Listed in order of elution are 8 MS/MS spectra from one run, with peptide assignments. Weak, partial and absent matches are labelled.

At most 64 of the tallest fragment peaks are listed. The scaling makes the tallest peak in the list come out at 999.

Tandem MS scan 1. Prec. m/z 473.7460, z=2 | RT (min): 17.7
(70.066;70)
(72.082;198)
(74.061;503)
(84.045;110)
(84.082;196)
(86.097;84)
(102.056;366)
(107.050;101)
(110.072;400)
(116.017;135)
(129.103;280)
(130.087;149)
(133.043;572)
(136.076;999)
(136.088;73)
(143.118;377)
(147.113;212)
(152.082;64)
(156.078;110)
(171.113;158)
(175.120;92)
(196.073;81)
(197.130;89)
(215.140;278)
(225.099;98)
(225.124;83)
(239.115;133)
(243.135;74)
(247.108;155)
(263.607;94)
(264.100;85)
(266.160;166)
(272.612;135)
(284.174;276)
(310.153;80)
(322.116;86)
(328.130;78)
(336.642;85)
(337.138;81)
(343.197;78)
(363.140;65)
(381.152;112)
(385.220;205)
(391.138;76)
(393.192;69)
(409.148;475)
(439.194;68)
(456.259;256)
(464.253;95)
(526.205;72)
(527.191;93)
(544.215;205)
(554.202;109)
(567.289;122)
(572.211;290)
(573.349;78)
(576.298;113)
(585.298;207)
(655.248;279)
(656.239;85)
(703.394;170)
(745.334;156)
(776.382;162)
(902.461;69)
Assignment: AVAEAAEASK [about even]
Peak assignments: [(72.082, "immonium V"), (84.045, "immonium E-H2O"), (84.082, "immonium K-NH3"), (102.056, "immonium E"), (129.103, "y(1)-H2O"), (130.087, "y(1)-NH3"), (143.118, "a(2)"), (147.113, "y(1)"), (171.113, "b(2)"), (576.298, "y(6)"), (776.382, "y(8)")]

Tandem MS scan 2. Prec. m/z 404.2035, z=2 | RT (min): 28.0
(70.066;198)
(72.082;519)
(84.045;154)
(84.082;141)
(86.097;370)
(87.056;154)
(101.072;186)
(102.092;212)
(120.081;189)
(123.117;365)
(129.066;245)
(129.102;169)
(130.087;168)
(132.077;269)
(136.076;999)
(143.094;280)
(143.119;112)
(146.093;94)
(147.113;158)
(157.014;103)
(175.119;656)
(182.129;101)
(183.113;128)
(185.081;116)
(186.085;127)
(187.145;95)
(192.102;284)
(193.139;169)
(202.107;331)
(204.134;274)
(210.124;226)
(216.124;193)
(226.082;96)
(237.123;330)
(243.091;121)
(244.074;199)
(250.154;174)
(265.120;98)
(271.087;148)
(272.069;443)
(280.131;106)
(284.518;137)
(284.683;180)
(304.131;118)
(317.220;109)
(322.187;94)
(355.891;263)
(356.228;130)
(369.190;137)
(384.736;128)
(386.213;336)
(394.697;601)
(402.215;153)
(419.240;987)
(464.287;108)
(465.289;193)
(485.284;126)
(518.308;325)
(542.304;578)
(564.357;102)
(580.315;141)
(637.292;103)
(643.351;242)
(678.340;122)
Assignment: no confident match

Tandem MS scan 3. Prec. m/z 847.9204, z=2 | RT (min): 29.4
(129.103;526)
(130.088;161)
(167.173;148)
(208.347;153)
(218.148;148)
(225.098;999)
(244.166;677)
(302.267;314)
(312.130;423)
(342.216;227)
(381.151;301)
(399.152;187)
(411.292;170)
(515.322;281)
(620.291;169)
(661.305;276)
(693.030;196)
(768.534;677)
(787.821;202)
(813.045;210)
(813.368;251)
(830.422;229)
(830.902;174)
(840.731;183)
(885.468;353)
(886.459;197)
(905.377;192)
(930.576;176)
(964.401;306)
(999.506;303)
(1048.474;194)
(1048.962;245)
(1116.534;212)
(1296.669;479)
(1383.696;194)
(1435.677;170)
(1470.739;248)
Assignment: SHSSPSLNPDASPVTAK [highly likely]
Modifications: none | Bond coverage: 7 of 16
Peak assignments: [(129.103, "y(1)-H2O"), (130.088, "y(1)-NH3"), (218.148, "y(2)"), (225.098, "b(2)"), (312.130, "b(3)"), (381.151, "b(4)-H2O"), (515.322, "y(5)"), (885.468, "y(9)"), (999.506, "y(10)"), (1296.669, "y(13)"), (1383.696, "y(14)"), (1470.739, "y(15)")]

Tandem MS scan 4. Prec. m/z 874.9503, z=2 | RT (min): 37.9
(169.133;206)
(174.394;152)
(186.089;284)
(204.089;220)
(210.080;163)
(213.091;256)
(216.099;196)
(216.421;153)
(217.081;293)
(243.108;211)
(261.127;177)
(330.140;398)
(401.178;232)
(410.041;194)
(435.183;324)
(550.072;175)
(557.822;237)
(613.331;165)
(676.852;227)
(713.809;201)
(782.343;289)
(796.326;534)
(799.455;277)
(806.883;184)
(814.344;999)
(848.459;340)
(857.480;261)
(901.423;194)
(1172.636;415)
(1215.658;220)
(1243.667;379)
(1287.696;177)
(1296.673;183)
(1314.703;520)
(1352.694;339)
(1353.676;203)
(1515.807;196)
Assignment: EAPVPRPTPQVAASGGQS [highly likely]
Modifications: none | Bond coverage: 6 of 17
Peak assignments: [(216.099, "y(2)-H2O"), (217.081, "y(2)-NH3"), (243.108, "GGQ internal"), (330.140, "y(4)-H2O"), (435.183, "y(5)"), (613.331, "b(12)-H2O++"), (676.852, "y(14)++"), (848.459, "b(8)"), (901.423, "y(10)"), (1172.636, "b(11)"), (1243.667, "b(12)"), (1314.703, "b(13)"), (1352.694, "y(14)"), (1515.807, "b(16)")]

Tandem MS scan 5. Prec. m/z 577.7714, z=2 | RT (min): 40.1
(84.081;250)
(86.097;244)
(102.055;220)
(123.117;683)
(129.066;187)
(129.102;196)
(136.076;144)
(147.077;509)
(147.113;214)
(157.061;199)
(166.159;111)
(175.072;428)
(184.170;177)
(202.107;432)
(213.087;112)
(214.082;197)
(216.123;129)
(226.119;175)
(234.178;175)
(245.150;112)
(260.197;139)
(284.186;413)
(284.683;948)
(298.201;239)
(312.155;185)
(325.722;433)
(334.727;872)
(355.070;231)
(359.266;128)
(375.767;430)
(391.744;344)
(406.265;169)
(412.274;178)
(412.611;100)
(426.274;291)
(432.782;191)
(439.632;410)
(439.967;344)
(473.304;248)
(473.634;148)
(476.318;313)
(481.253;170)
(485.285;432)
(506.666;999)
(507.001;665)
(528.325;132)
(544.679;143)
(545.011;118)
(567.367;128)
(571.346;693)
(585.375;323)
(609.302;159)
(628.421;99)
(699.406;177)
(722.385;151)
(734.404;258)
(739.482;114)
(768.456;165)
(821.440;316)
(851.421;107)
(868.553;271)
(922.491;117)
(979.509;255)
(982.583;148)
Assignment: SSEEIESAFR [about even]
Peak assignments: [(86.097, "immonium L/I"), (102.055, "immonium E"), (147.077, "a(2)"), (157.061, "b(2)-H2O"), (175.072, "b(2)"), (609.302, "y(5)"), (722.385, "y(6)"), (851.421, "y(7)")]

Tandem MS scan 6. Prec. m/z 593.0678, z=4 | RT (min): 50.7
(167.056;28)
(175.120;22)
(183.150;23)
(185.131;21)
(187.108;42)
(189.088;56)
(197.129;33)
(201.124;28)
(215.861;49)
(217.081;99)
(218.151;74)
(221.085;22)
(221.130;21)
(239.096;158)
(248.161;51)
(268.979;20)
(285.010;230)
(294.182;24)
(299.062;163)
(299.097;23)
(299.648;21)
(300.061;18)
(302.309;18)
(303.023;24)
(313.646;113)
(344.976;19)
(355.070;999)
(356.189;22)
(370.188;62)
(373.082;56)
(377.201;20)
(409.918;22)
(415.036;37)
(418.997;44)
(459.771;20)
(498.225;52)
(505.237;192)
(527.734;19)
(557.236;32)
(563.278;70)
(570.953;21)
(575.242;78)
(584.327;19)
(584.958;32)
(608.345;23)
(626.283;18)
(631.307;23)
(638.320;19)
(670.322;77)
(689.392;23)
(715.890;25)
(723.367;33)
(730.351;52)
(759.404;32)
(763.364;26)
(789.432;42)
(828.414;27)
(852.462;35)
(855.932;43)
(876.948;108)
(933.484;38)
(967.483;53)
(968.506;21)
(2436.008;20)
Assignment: M(+15.99)RGHQLLSADVDIKELAVETK [almost certain]
Modifications: oxidation on M1 | Bond coverage: 10 of 20
Peak assignments: [(248.161, "y(2)"), (313.646, "b(5)++"), (370.188, "b(6)++"), (377.201, "y(3)"), (498.225, "b(4)"), (563.278, "b(10)++"), (626.283, "b(5)"), (670.322, "b(12)++"), (715.890, "y(13)++"), (759.404, "y(14)++"), (789.432, "y(7)"), (852.462, "b(7)")]

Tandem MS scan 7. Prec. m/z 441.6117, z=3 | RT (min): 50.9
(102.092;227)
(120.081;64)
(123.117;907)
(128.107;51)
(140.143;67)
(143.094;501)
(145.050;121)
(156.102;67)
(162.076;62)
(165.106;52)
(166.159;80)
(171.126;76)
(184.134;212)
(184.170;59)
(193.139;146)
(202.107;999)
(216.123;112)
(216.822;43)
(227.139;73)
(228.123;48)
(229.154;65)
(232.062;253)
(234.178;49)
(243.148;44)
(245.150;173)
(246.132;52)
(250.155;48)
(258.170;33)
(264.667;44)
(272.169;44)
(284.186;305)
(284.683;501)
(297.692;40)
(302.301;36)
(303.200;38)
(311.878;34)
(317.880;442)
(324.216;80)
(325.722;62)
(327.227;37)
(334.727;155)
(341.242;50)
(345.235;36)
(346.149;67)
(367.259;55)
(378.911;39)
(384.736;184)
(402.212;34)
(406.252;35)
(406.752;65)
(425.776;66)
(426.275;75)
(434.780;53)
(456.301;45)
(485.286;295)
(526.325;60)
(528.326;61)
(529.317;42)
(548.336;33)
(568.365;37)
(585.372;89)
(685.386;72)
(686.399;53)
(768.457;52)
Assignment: IPFPLSLILPGR [highly likely]
Modifications: none | Bond coverage: 3 of 11
Peak assignments: [(120.081, "immonium F"), (334.727, "y(6)++"), (425.776, "y(8)-H2O++"), (426.275, "y(8)-NH3++"), (434.780, "y(8)++"), (548.336, "y(10)-NH3++"), (768.457, "b(7)")]

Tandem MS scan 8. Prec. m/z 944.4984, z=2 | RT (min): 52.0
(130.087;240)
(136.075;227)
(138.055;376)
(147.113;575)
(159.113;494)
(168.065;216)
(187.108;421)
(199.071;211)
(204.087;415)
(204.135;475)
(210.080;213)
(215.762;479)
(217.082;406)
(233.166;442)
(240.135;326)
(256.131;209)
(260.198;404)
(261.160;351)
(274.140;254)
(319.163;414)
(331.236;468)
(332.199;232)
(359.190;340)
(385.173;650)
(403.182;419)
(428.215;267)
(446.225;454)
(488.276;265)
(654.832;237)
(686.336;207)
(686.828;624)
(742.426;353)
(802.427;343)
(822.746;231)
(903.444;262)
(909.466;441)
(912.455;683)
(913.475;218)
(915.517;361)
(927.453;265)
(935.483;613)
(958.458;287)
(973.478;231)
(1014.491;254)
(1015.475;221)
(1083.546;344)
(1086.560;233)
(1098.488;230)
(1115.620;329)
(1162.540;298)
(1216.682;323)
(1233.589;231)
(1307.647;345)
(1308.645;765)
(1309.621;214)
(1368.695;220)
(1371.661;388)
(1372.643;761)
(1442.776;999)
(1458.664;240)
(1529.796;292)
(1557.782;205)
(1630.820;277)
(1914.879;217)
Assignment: KETSPETSLIQDEVALK [almost certain]
Modifications: none | Bond coverage: 9 of 16
Peak assignments: [(130.087, "y(1)-NH3"), (147.113, "y(1)"), (240.135, "b(2)-H2O"), (260.198, "y(2)"), (331.236, "y(3)"), (359.190, "b(3)"), (428.215, "b(4)-H2O"), (446.225, "b(4)"), (802.427, "y(7)"), (915.517, "y(8)"), (935.483, "precursor-H2O++"), (973.478, "b(9)"), (1086.560, "b(10)"), (1115.620, "y(10)"), (1216.682, "y(11)"), (1442.776, "y(13)"), (1529.796, "y(14)"), (1557.782, "b(14)")]

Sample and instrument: Sample species: Mus musculus. The proteins had been digested by trypsin. The fragmentation method was HCD, and the measurements were made on Q Exactive HF.